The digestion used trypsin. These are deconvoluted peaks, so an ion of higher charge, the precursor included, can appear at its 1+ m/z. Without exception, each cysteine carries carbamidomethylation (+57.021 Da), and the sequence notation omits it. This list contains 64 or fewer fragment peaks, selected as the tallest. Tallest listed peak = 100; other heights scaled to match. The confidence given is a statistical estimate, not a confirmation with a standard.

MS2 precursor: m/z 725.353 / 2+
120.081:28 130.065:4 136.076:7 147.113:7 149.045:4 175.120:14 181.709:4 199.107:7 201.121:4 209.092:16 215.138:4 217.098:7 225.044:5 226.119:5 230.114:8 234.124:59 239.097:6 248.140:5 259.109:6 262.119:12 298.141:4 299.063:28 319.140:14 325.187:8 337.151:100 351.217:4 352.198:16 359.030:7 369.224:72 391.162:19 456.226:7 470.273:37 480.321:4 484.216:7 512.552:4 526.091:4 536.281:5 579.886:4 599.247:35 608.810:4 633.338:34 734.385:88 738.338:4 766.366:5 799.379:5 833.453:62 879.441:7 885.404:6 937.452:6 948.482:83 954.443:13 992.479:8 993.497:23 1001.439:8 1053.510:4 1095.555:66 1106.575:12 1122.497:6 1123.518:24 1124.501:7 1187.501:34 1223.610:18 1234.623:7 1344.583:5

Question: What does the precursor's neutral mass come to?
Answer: With 1.00728 as the proton mass, (m/z − 1.00728) × 2 = 1448.691 Da.

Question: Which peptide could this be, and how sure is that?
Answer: {"EPQFDVTYTPPR": "99%"}

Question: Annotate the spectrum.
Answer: 120.081 F immonium, 136.076 Y immonium, 175.120 y1, 199.107 a2, 209.092 b2-H2O, 226.119 int PQ, 337.151 b3-H2O, 351.217 y3-H2O, 352.198 y3-NH3, 369.224 y3, 391.162 int QFD, 470.273 y4, 484.216 b4-H2O, 599.247 b5-H2O, 633.338 y5, 734.385 y6, 833.453 y7, 948.482 y8, 1095.555 y9, 1223.610 y10

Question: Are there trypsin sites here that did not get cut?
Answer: None were missed.

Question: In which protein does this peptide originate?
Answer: Sterol regulatory element-binding protein 1 (LOC113508333, A0A7E5X1P5, Trichoplusia ni), residues 371 to 382.

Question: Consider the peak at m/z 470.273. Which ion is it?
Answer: m/z 470.273 represents y4, namely the last 4 residues (TPPR), charge 1+.

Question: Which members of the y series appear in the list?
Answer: y1, y3, y4, y5, y6, y7, y8, y9 and y10.